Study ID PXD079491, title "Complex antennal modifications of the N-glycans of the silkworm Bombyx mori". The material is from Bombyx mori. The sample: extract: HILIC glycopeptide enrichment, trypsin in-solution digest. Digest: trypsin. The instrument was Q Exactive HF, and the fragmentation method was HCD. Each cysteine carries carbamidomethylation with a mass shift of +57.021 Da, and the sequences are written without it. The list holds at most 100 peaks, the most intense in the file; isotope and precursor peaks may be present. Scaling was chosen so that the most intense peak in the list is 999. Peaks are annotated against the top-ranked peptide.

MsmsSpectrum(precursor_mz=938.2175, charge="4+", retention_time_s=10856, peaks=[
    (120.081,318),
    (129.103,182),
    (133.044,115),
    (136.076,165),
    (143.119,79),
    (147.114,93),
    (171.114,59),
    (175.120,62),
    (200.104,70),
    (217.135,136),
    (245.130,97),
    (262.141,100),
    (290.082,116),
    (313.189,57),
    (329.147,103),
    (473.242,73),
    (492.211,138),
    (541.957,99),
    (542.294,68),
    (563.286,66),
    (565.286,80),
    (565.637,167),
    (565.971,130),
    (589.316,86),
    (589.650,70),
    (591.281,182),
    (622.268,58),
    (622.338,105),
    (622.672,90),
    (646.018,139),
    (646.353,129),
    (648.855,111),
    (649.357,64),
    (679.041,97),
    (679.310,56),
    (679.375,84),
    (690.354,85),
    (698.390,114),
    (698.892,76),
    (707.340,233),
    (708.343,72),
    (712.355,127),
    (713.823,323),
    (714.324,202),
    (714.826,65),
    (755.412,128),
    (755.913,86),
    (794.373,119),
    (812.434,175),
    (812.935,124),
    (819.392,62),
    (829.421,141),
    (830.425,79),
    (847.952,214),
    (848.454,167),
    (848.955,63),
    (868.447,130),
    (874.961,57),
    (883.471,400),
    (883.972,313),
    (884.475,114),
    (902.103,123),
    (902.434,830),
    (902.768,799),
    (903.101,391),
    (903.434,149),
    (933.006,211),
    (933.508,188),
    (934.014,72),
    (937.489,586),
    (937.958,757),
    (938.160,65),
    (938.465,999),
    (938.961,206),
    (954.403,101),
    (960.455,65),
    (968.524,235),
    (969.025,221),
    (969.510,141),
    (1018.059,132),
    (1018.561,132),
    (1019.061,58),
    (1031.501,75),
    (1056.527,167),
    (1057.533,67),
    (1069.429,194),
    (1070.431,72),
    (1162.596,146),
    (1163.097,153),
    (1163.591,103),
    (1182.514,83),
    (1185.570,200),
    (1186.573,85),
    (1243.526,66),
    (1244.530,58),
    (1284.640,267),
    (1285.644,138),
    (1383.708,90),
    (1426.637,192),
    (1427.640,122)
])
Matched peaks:
- y1 +K, 147.114
- y2 +D, 262.141
- y6, 707.340
- y7 +S, 794.373
- y8 +C, 954.403
- y9 +D, 1069.429
- y10 +L, 1182.514
- y12 +PF, 1426.637
- y12²⁺, 713.823
- b12²⁺, 648.855
- b13²⁺ +V, 698.390
- b14²⁺ +N, 755.412
- b15²⁺ +N, 812.434
- b15³⁺, 541.957
- b16²⁺ +A, 847.952
- b16³⁺, 565.637
- b17²⁺ +A, 883.471
- b17³⁺, 589.316
- b18²⁺ +V, 933.006
- b18³⁺, 622.338
- b19²⁺ +A, 968.524
- b19³⁺, 646.018
- b20²⁺ +V, 1018.059
- b20³⁺, 679.041
- b22²⁺ +CE, 1162.596
- y1-H2O, 129.103
- b17-NH3²⁺, 874.961
- int. LG-CO, 143.119
- int. LG, 171.114
- int. PF-CO, 217.135
- int. PF, 245.130
- int. CE, 290.082
- int. AAVA, 313.189
- int. PFLD, 473.242
- immonium F, 120.081
- immonium C(cam), 133.044
- b15³⁺ isotope, 542.294
- b16³⁺ isotope, 565.971
- b17³⁺ isotope, 589.650
- b18³⁺ isotope, 622.672
- b19³⁺ isotope, 646.353
- b12²⁺ isotope, 649.357
- b20³⁺ isotope, 679.375
- b13²⁺ isotope, 698.892
- y6 isotope, 708.343
- y12²⁺ isotope, 714.324
- y12²⁺ 2nd isotope, 714.826
- b14²⁺ isotope, 755.913
- b15²⁺ isotope, 812.935
- b16²⁺ isotope, 848.454
- b16²⁺ 2nd isotope, 848.955
- b17²⁺ isotope, 883.972
- b17²⁺ 2nd isotope, 884.475
- b18²⁺ isotope, 933.508
- b18²⁺ 2nd isotope, 934.014
- b19²⁺ isotope, 969.025
- b20²⁺ isotope, 1018.561
- b20²⁺ 2nd isotope, 1019.061
- y9 isotope, 1070.431
- b22²⁺ isotope, 1163.097
- b22²⁺ 2nd isotope, 1163.591
- y12 isotope, 1427.640
Interpretation: KVVESLGHFDALVNNAAVAVCEPFLDCSPSNFDK, 99%
Modifications: only the fixed ones
Calculated monoisotopic mass: 3748.7865 Da
Error: +14.5 ppm
Intensity explained: 51%
Cleavages seen: 17 of 33
Protein match: Ketoreductase domain-containing protein (A0A8R1WJE0)
Species: Bombyx mori
Neutral mass: 3748.841 Da